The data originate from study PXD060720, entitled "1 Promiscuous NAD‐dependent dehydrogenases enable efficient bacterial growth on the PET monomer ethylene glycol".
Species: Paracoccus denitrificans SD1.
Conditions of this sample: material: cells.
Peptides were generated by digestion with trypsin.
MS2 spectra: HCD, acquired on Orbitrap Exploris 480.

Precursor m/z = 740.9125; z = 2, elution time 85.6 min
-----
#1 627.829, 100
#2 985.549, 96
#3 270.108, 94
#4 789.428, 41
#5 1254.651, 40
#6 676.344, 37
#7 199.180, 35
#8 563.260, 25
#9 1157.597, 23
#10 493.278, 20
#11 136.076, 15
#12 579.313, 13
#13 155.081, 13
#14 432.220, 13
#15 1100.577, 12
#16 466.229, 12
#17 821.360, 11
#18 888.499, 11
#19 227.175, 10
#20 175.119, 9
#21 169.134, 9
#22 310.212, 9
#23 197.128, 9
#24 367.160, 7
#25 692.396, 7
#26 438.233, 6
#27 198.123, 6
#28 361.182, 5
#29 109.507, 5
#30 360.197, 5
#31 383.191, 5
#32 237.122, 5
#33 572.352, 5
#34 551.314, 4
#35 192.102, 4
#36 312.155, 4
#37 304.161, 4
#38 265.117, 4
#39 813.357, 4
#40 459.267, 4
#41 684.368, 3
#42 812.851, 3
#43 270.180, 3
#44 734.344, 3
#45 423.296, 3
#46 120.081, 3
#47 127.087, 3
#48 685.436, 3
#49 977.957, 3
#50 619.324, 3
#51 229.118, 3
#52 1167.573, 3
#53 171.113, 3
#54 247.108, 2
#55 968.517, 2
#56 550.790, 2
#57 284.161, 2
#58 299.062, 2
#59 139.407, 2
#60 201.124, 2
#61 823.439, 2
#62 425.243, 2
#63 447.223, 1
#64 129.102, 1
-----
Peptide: LLPGDPVLLMAGER
ID confidence: near certain, 99%
Other possibilities: nothing close
Molecular formula: C66H113N17O19S; Matched intensity: 84%; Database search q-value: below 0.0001; Protein: Binding-protein-dependent transport systems inner membrane component (Pden_1670, A1B2M3); Residues: 29-42; Measured neutral mass: 1479.810 Da
Interpreted peaks:
mz,ion
127.087,internal PG-CO
155.081,internal PG
169.134,internal PV-CO
175.119,y1
197.128,internal PV
199.180,a2
227.175,b2
270.108,internal PGD
304.161,y2
310.212,internal PVL
312.155,internal DPV
361.182,y3
367.160,internal PGDP
383.191,internal LPGD
423.296,internal PVLL
432.220,y4
466.229,internal PGDPV
493.278,y9++
550.790,y10++
563.260,y5
579.313,internal PGDPVL
627.829,y12++
676.344,y6
684.368,y13++
692.396,b7
789.428,y7
888.499,y8
968.517,y9-NH3
985.549,y9
1100.577,y10
1157.597,y11
1254.651,y12